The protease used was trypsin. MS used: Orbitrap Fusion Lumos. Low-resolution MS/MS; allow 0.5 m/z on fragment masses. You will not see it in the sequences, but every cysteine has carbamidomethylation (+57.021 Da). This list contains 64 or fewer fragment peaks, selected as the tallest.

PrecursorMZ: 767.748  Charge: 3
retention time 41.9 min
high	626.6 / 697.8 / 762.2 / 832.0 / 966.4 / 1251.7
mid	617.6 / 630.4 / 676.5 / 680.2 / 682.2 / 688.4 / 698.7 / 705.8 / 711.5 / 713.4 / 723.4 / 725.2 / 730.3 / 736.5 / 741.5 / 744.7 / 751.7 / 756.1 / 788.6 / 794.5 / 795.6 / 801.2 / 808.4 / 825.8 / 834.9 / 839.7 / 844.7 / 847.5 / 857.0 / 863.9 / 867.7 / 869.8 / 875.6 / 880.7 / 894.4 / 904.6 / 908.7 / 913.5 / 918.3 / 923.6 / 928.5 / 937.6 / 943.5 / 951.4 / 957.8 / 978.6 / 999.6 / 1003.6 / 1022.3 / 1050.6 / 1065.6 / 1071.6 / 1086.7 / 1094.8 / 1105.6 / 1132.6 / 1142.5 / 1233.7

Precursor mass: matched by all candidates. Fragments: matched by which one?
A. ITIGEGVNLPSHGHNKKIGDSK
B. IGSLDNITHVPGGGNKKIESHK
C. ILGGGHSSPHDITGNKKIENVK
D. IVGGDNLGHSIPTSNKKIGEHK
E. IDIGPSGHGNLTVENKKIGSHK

B: IGSLDNITHVPGGGNKKIESHK. Matched b and y ions per candidate: 2 for A, 14 for B, 4 for C, 7 for D and 5 for E.

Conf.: 0.99
Annotated peaks: [(626.6, "y12++"), (713.4, "b7"), (730.3, "y21+++"), (741.5, "y6"), (744.7, "y14++"), (869.8, "y7"), (908.7, "y17++"), (951.4, "b9"), (966.4, "y18++ or b19++"), (1050.6, "b10"), (1094.8, "y21++"), (1251.7, "y12")]